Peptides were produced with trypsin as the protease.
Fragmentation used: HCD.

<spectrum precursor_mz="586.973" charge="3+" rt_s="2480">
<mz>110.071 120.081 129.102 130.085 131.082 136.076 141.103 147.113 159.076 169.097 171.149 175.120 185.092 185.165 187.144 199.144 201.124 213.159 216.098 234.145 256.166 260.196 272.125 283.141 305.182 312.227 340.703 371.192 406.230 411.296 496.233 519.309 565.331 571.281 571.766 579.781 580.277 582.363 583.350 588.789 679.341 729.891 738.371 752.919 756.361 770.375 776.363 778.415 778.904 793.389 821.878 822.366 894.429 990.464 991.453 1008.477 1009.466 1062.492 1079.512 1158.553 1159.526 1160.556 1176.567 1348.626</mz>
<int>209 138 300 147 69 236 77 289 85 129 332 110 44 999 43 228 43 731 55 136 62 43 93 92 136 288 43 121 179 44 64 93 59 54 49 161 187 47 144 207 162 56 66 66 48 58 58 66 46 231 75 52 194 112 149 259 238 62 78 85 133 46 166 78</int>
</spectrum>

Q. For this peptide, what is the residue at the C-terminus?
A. It is lysine (K).

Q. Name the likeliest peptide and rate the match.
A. VIVVGN[+0.9840]PANTNC[+57.0215]LTASK (0.95)

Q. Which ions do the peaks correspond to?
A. 147.113 = y1, 234.145 = y2, 305.182 = y3, 406.230 = y4, 519.309 = y5, 679.341 = y6, 793.389 = y7, 894.429 = y8, 1008.477 = y9, 1079.512 = y10, 1176.567 = y11, 588.789 = y11++, 1348.626 = y13, 213.159 = b2, 312.227 = b3, 411.296 = b4, 583.350 = b6, 129.102 = y1-H2O, 130.085 = y1-NH3, 776.363 = y7-NH3, 990.464 = y9-H2O, 991.453 = y9-NH3, 496.233 = y9-NH3++, 1062.492 = y10-NH3, 1158.553 = y11-H2O, 1159.526 = y11-NH3, 579.781 = y11-H2O++, 580.277 = y11-NH3++, 565.331 = b6-H2O, 185.165 = a2, 131.082 = internal AS-CO, 141.103 = internal PA-CO, 159.076 = internal AS, 169.097 = internal PA, 171.149 = internal VV-CO, 199.144 = internal VV, 216.098 = internal NT, 256.166 = internal VVG, 272.125 = internal VGN[+0.9840], 283.141 = internal PAN, 371.192 = internal VVGN[+0.9840]